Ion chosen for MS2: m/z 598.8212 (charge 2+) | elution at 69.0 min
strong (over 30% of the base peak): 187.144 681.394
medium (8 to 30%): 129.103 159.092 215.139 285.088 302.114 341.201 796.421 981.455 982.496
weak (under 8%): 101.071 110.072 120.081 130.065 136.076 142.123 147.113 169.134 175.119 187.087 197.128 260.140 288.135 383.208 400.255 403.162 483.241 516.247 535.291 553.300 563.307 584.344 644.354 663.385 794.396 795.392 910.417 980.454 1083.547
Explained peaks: 129.103 -> y1-H2O+, 147.113 -> y1+, 159.092 -> immonium W, 187.144 -> a2+, 197.128 -> b2-H2O+, 215.139 -> b2+, 260.140 -> internal TW-CO, 288.135 -> internal TW, 302.114 -> internal WD, 341.201 -> y7++, 383.208 -> b3-H2O+, 400.255 -> y4+, 403.162 -> internal TWD, 483.241 -> y9-NH3++, 516.247 -> b4+, 535.291 -> internal PPSGPV, 584.344 -> y6+, 663.385 -> y7-H2O+, 681.394 -> y7+, 796.421 -> y8+, 982.496 -> y9+, 1083.547 -> y10+
Best hit: ITWDPPSGPVK - confident
Modified residues: none | Chemical formula: C56H85N13O16 | Calculated mass: 1195.6237 Da | Protein match: Collagen alpha-1(XIV) chain (Col14a1, Q80X19) | Location: 848-858

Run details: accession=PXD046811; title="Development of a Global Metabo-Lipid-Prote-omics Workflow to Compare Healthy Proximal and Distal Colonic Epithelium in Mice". The sample was prepared from Mus musculus. Sample conditions: genotype: wild type; health: healthy. Protein cleavage by trypsin. Which instrument and fragmentation? Q Exactive HF-X and HCD.